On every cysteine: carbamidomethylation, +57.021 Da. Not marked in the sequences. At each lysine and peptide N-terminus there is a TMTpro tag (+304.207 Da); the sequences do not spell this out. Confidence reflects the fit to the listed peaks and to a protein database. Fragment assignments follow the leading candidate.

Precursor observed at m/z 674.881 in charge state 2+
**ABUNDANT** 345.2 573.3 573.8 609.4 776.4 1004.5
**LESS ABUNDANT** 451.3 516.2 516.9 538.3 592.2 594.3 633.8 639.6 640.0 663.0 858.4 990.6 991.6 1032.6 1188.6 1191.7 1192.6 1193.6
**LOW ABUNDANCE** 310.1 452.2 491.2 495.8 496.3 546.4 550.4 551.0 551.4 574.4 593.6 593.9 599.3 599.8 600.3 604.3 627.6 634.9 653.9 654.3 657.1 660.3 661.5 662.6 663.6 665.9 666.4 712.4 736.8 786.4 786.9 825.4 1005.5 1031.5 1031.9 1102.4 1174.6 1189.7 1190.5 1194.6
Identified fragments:
mz,ion
345.2,y3 +GLR
573.3,y5 +ID
858.4,y8 +GLD
491.2,b1 +W
661.5,b3 +GL
776.4,b4 +D
1004.5,b6 +ID
1174.6,b8 +GL
665.9,precursor-H2O 2+
662.6,b3 iso1
1005.5,b6 iso1
Candidates, best first:
* WGLDIDGLR [0.95]
Modifications: only the fixed ones
Chemical formula: C55[13C]7H98N14[15N]2O17
Matched intensity: 29%
Bond coverage: 5 of 8
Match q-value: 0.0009
Source protein: tRNA (guanine-N(7)-)-methyltransferase (trmB, A0A291QBJ3)
Position in protein: 65-73
Measured neutral mass: 1347.747 Da
Order not fixed by the main ion series: G2-L3, I5-D6, G7-L8

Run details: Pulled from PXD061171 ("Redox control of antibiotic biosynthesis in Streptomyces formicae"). Origin (species): Streptomyces formicae. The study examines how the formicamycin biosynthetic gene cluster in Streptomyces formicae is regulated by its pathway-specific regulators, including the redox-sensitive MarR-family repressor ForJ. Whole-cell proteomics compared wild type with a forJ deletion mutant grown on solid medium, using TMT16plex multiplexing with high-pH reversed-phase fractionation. Conditions of this sample: material: whole-cell biomass; medium: SFM agar; time: 5 days growth. For digestion, trypsin was used. Acquisition details: instrument Orbitrap Eclipse, fragmentation CID. Fragment tolerance: 0.5 m/z.